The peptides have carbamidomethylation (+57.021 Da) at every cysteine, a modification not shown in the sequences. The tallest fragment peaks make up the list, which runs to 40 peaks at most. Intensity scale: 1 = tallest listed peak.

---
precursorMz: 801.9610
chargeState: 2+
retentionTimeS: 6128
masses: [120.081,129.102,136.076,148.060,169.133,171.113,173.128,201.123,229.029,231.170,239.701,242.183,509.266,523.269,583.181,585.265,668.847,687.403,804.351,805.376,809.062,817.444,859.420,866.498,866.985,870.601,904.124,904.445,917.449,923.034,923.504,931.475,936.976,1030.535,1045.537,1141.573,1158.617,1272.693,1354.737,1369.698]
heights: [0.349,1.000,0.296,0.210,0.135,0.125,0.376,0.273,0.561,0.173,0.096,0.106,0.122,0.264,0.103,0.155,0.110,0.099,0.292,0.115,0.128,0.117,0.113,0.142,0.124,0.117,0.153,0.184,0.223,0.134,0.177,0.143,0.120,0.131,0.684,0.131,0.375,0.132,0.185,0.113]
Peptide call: KIPVDTYNNILTVL
Certainty: strong
Modifications: none; Molecular formula: C74H123N17O22; Calculated mass: 1601.9029 Da; Error: +2.9 ppm; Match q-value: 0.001; Protein: Vacuolar protein sorting-associated protein 35 (VPS35, Q96QK1); Species: Homo sapiens
Assignments:
b9: 1045.537
b10: 1158.617
imm(Y): 136.076
b9^2: 523.269
b12-H2O: 1354.737
y2: 231.170
b7: 817.444
b2: 242.183

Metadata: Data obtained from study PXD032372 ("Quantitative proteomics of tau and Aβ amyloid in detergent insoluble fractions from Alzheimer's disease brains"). Organism: Homo sapiens. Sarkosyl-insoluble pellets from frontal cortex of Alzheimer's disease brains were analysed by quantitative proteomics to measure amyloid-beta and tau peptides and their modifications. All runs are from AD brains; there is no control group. Digestion enzyme: Lys-N. Instrument: Orbitrap Eclipse (fragmentation by HCD).